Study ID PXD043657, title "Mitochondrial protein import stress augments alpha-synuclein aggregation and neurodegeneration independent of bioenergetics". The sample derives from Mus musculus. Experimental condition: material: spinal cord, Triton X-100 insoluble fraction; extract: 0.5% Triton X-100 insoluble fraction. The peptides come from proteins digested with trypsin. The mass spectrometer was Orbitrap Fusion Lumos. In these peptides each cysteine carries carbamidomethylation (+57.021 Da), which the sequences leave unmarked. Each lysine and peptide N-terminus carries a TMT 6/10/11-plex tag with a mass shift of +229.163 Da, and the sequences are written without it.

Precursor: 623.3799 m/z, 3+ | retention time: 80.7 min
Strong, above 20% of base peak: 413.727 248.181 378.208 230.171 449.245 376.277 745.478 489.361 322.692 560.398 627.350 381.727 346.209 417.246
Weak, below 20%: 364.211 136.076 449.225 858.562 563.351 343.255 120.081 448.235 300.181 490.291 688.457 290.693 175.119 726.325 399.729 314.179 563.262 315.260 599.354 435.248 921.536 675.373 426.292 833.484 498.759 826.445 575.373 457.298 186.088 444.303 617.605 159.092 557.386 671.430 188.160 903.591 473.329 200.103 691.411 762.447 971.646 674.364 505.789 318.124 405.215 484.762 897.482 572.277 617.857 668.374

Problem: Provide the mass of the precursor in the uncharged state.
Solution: Computed: 1867.118 Da. Method: (m/z − 1.00728) × 3.

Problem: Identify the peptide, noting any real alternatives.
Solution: LM(+15.99)HQAALLGQALK, 99%

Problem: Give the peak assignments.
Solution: y1 (376.277); y2 (489.361); y3 (560.398); y4 (688.457); y5 (745.478); y6 (858.562); y7 (971.646); b1 (343.255); b2 (490.291); b3 (627.350); b3(2+) (314.179); b4(2+) (378.208); b5 (826.445); b5(2+) (413.727); b6 (897.482); b6(2+) (449.245); b7(2+) (505.789); y4-17 (671.430); b2-64 (426.292); b3-64 (563.351); b4-64 (691.411); b5-64 (762.447); b5-17(2+) (405.215); b6-64 (833.484); a1 (315.260); a3 (599.354); internal GQ (186.088); internal QA (200.103); cleaved tag (230.171)